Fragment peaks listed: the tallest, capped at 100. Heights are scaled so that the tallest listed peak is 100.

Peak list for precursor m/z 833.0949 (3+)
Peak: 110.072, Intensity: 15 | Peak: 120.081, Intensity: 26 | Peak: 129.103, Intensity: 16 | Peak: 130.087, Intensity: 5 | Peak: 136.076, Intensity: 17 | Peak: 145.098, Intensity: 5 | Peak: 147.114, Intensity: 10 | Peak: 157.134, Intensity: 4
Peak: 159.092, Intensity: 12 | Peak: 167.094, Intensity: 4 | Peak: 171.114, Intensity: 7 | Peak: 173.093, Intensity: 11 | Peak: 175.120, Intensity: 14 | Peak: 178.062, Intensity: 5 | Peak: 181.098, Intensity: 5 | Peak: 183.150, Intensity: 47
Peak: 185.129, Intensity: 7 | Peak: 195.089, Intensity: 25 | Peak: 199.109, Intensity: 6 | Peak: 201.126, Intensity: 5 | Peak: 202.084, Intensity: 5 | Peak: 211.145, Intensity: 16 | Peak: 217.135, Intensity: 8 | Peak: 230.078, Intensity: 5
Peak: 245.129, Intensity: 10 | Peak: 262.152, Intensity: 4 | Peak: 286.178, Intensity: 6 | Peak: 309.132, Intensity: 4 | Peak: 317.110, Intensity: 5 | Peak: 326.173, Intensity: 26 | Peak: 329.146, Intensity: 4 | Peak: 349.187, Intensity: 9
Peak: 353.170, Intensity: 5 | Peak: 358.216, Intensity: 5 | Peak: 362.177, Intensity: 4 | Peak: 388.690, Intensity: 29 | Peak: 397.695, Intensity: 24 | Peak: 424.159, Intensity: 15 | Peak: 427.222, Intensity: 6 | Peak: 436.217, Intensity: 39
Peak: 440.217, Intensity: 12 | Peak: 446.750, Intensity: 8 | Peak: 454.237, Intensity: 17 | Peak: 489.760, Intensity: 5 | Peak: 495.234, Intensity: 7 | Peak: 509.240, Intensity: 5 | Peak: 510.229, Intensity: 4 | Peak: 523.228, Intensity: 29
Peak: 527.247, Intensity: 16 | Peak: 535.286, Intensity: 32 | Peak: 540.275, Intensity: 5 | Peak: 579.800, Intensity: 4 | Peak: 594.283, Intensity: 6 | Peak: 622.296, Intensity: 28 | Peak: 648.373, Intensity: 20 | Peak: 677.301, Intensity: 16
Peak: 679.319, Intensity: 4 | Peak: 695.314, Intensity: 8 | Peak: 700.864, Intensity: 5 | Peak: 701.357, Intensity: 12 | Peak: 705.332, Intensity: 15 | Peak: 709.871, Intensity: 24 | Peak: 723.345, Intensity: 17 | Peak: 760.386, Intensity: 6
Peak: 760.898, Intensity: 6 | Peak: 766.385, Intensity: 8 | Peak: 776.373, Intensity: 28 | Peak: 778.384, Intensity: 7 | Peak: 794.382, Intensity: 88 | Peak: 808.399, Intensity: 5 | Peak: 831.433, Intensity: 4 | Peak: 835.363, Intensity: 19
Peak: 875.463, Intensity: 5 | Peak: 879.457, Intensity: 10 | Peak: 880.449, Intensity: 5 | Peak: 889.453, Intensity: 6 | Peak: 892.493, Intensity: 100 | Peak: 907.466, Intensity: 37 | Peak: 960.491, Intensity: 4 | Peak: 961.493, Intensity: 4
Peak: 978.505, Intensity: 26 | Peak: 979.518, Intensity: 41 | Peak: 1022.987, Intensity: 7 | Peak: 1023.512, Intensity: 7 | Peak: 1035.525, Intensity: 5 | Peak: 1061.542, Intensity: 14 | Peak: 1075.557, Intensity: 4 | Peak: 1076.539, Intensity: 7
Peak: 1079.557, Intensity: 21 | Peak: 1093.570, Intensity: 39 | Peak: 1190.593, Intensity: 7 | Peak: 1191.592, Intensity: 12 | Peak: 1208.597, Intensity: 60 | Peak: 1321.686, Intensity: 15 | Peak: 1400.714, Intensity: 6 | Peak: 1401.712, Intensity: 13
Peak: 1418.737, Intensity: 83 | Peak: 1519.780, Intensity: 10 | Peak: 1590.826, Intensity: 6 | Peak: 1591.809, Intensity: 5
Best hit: GHNDVVTAIATPIDNSPFIVSSSR (confidence 0.99)
PTMs: none | Chemical formula: C108H173N31O37 | Monoisotopic mass: 2496.2609 Da | Precursor mass error: +0.8 ppm | Share of listed intensity explained: 87% | Neutral mass: 2496.263 Da | Order not shown by the fragments: G1-H2, P17-F18
Peak labels:
* 110.072 = immonium H
* 120.081 = immonium F
* 145.098 = internal-TA-CO
* 157.134 = internal-AI-CO
* 167.094 = a2
* 171.114 = internal-TP-CO
* 173.093 = internal-TA
* 175.120 = y1
* 181.098 = internal-TP-H2O
* 183.150 = internal-PI-CO
* 185.129 = internal-AI
* 195.089 = b2
* 199.109 = internal-TP
* 201.126 = internal-VT
* 202.084 = internal-NS
* 211.145 = internal-PI
* 217.135 = internal-PF-CO
* 230.078 = internal-ND
* 245.129 = internal-PF
* 262.152 = y2
* 286.178 = internal-TAI
* 309.132 = b3
* 317.110 = internal-DNS
* 326.173 = internal-PID
* 329.146 = internal-NDV
* 349.187 = y3
* 353.170 = b7-H2O²⁺
* 358.216 = internal-PFI
* 362.177 = b7²⁺
* 388.690 = b8-H2O²⁺
* 397.695 = b8²⁺
* 424.159 = b4
* 427.222 = internal-TPID
* 436.217 = y4
* 440.217 = internal-PIDN
* 446.750 = y8²⁺
* 454.237 = b9²⁺
* 489.760 = b10²⁺
* 495.234 = a5
* 523.228 = b5
* 527.247 = internal-PIDNS
* 535.286 = y5
* 540.275 = b11²⁺
* 579.800 = b12-H2O²⁺
* 622.296 = b6
* 648.373 = y6
* 700.864 = y13-H2O²⁺
* 701.357 = y13-NH3²⁺
* 705.332 = b7-H2O
* 709.871 = y13²⁺
* 723.345 = b7
* 766.385 = a8
* 776.373 = b8-H2O
* 794.382 = b8
* 875.463 = y8-NH3
* 879.457 = y17-NH3²⁺
* 889.453 = b9-H2O
* 892.493 = y8
* 907.466 = b9
* 960.491 = b10-H2O
* 961.493 = b10-H2O+i
* 978.505 = b10
* 979.518 = y9
* 1061.542 = b11-H2O
* 1075.557 = y10-H2O
* 1076.539 = y10-NH3
* 1079.557 = b11
* 1093.570 = y10
* 1190.593 = y11-H2O
* 1208.597 = y11
* 1321.686 = y12
* 1400.714 = y13-H2O
* 1401.712 = y13-NH3
* 1418.737 = y13
* 1519.780 = y14
* 1590.826 = y15

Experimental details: Protease for the digest: trypsin. Fragmentation | HCD.